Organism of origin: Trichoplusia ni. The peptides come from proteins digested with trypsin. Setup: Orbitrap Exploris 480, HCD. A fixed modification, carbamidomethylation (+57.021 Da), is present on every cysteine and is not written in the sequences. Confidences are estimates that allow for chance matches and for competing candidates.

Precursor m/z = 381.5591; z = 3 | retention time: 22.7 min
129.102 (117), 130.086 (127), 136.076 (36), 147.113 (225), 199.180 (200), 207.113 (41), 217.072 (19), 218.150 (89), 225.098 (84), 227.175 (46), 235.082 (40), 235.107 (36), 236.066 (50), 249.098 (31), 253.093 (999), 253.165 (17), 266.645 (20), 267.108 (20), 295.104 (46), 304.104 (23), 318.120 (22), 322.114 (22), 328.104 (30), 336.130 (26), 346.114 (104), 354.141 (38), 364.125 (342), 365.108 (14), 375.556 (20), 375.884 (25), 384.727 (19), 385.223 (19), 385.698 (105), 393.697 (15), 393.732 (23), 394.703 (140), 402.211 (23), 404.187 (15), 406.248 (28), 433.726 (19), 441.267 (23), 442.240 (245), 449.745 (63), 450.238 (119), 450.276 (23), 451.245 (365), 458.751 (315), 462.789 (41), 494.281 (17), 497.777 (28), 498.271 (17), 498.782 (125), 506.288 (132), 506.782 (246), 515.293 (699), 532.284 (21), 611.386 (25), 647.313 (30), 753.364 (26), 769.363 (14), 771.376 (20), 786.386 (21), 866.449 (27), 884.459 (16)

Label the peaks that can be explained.
y1+ +K = 147.113 | y4+ +RND = 532.284 | y4++ = 266.645 | y5+ +D = 647.313 | y6++ +R = 402.211 | y7++ +I = 458.751 | y8++ +L = 515.293 | b2+ +LL = 227.175 | b5+ +IRD = 611.386 | b7++ +RN = 441.267 | b8++ +D = 498.782 | y1-H2O+ = 129.102 | y1-NH3+ = 130.086 | y6-NH3+ = 786.386 | y6-NH3++ = 393.697 | y7-H2O++ = 449.745 | y7-NH3++ = 450.238 | y8-H2O++ = 506.288 | y8-NH3++ = 506.782 | a2+ = 199.180 | precursor-H2O+++ = 375.556 | precursor-NH3+++ = 375.884

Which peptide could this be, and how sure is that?
* LLIRDRNDK, probability 99%

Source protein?
FACT complex subunit (LOC113504542, A0A7E5WQQ8), residues 109 to 117.

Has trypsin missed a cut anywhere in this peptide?
2, namely after R4 and R6.

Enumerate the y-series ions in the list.
y1, y4, y5, y6, y7 and y8.

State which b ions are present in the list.
b2, b5, b7 and b8.